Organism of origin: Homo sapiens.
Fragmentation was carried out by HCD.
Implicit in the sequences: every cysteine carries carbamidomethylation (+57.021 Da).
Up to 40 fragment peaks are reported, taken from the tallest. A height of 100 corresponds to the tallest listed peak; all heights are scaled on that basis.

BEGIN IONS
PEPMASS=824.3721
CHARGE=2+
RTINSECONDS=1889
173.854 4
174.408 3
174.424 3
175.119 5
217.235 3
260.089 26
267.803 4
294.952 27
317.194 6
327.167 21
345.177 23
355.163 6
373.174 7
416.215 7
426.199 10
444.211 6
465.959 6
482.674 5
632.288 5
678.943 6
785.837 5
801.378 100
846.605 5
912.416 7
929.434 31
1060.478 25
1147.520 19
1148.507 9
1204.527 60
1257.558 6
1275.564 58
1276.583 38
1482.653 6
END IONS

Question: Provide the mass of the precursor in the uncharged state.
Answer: 1646.730 Da, which is the difference m/z − 1.00728 multiplied by 2.

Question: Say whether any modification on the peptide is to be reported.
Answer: Yes. The peptide carries the following: deamidation on N2.

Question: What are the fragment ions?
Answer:
y1 +R	175.119
y3 +AA	317.194
y7	801.378
y8 +Q	929.434
y9 +M	1060.478
y10 +S	1147.520
y11 +G	1204.527
y12 +A	1275.564
b3 +SN(+0.98)G	260.089
b4 +I	373.174
b5 +A	444.211
y8-NH3	912.416
y12-H2O	1257.558
b4-H2O	355.163
b5-H2O	426.199
a4	345.177
a5	416.215

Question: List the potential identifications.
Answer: SN(+0.98)GIAGSMQPEEEAAR
Est. probability: 99%
Other contenders: nothing close

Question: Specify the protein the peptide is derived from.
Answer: POZ-, AT hook-, and zinc finger-containing protein 1 (PATZ1, Q9HBE1), residues 199 to 214.